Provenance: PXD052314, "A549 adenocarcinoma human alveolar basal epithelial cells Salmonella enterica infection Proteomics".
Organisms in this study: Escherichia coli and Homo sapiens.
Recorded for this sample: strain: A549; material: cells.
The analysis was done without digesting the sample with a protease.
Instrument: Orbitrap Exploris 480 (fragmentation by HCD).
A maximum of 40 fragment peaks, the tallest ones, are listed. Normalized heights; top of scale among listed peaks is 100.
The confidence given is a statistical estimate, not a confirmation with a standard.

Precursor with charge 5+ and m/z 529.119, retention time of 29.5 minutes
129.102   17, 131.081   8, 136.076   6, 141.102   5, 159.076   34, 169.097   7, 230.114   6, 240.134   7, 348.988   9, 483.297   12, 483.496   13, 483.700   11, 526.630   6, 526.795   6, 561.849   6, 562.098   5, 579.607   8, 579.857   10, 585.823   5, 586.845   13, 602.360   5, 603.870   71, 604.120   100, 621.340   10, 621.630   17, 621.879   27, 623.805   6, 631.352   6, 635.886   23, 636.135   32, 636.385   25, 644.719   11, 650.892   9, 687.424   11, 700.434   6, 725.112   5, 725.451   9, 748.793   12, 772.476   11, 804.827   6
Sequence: TGAPAAIKKLYQVKGKKNIRATER - 0.90
Chemical formula: C117H205N37O32; Theoretical neutral mass: 2640.5551 Da; Matched intensity: 32%; Bonds covered: 10 of 23; Protein's organism: Homo sapiens
Peak identities:
129.102   17 = none, 131.081   8 = a2, 136.076   6 = imm Y, 141.102   5 = none, 159.076   34 = b2, 169.097   7 = none, 230.114   6 = b3, 240.134   7 = internal-APA, 348.988   9 = none, 483.297   12 = y21(5+), 483.496   13 = y21(5+) iso1, 483.700   11 = y21(5+) iso2, 526.630   6 = none, 526.795   6 = none, 561.849   6 = none, 562.098   5 = none, 579.607   8 = none, 579.857   10 = none, 585.823   5 = none, 586.845   13 = y10(2+), 602.360   5 = none, 603.870   71 = none, 604.120   100 = none, 621.340   10 = none, 621.630   17 = none, 621.879   27 = none, 623.805   6 = none, 631.352   6 = none, 635.886   23 = none, 636.135   32 = none, 636.385   25 = none, 644.719   11 = y16(3+), 650.892   9 = y11(2+), 687.424   11 = y17(3+), 700.434   6 = y12(2+), 725.112   5 = y18(3+), 725.451   9 = y18(3+) iso1, 748.793   12 = y19(3+), 772.476   11 = y20(3+), 804.827   6 = y21(3+)